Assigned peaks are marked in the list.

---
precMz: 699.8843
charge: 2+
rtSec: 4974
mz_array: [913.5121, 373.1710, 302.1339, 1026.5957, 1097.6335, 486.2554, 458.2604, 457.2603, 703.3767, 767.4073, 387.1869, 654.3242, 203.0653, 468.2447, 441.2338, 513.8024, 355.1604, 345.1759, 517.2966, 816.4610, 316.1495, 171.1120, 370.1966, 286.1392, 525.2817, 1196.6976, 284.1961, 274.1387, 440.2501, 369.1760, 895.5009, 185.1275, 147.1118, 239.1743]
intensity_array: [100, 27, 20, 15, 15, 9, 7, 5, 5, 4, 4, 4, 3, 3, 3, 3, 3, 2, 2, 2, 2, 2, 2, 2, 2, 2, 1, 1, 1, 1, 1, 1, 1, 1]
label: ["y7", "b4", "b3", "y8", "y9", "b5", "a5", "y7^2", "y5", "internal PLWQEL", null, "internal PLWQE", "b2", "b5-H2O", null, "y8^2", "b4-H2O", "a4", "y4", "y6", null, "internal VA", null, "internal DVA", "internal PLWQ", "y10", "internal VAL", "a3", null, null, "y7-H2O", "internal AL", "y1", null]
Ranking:
1) SDVALPLWQELK	0.99
Formula: C65H103N15O19; Precursor mass error: -1.0 ppm; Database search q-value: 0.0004; Measured neutral mass: 1397.754 Da; Residues whose order the peaks leave open: S1-D2, Q9-L11

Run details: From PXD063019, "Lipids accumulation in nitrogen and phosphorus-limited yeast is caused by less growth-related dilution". The study covers Yarrowia lipolytica and Rhodotorula toruloides. Recorded for this sample: strain: IFO0880; material: cells; method: label-free data-dependent acquisition, Orbitrap Fusion Lumos. Protease used: trypsin. The spectra were recorded with HCD fragmentation.